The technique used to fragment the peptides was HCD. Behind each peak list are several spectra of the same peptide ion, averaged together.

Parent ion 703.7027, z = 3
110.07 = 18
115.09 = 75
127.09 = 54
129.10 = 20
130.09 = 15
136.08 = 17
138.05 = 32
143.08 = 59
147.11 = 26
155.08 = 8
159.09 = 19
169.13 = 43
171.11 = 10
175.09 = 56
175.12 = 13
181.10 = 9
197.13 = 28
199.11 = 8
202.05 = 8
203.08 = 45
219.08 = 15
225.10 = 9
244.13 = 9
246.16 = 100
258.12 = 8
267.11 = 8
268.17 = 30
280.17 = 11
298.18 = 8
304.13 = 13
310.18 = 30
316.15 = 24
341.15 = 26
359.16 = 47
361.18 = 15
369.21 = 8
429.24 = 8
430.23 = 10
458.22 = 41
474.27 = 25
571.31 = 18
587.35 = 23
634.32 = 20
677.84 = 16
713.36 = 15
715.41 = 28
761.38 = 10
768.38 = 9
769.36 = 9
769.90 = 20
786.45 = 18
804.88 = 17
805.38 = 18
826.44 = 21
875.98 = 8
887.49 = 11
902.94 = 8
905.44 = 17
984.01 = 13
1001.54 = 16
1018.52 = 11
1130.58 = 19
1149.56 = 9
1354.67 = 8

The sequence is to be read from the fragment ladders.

A neutral mass of 2108.086 Da follows from the precursor at m/z 703.7027 with charge 3+.

Take water plus a proton (19.018) as the start and read the y series from the C-terminus:
y1 175.12: +156.10 = R
y2 246.16: +71.04 = A
y3 361.18: +115.02 = D
y4 474.27: +113.09 = L/I
y5 587.35: +113.08 = L/I
y6 715.41: +128.06 = Q
y7 786.45: +71.04 = A
y8 887.49: +101.04 = T
y9 1001.54: +114.05 = N
y10 1130.58: +129.04 = E
y12 1354.67: +224.09 = maybe H + S; order not shown
Step from the last y ion to MH+: 754.42 = a gap (residues unknown)

Beginning at a proton (1.007), read the b ions from the N-terminus:
b(n) 143.08: +142.07 = possibly A + A
b(n) 244.13: +101.05 = T
b(n) 359.16: +115.03 = D
b(n) 458.22: +99.06 = V
b(n) 571.31: +113.09 = L/I

From b 571.31, y 1354.67 and the neutral mass: 184.12 = maybe A + L/I; order not shown

From these steps alone: <gap 142.07>TDVL<gap 184.12><gap 224.09>ENTAQLLDAR. Leu and Ile weigh the same, so both are written L.

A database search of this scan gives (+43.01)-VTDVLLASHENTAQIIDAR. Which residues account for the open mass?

The gap of 142.07 is (+43.01)-V, calculated 142.074.
The gap of 184.12 is LA, calculated 184.121.
The gap of 224.09 is SH, calculated 224.091.
Calculated mass 2108.086 Da; observed 2108.086 Da.

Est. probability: 99%
Annotated peaks: [(110.07, "immonium H"), (115.09, "a(1)+"), (143.08, "b(1)+"), (175.12, "y(1)+"), (181.10, "y(3)++"), (225.10, "int SH"), (244.13, "b(2)+"), (246.16, "y(2)+"), (267.11, "int HE"), (316.15, "int TDV"), (341.15, "b(3)-H2O+"), (359.16, "b(3)+"), (361.18, "y(3)+"), (429.24, "int TDVL"), (430.23, "a(4)+"), (458.22, "b(4)+"), (474.27, "y(4)+"), (571.31, "b(5)+"), (587.35, "y(5)+"), (634.32, "y(11)++"), (677.84, "y(12)++"), (713.36, "y(13)++"), (715.41, "y(6)+"), (761.38, "y(14)-NH3++"), (769.90, "y(14)++"), (786.45, "y(7)+"), (826.44, "y(15)++"), (875.98, "y(16)++"), (887.49, "y(8)+"), (984.01, "y(18)++"), (1001.54, "y(9)+"), (1130.58, "y(10)+"), (1354.67, "y(12)+")]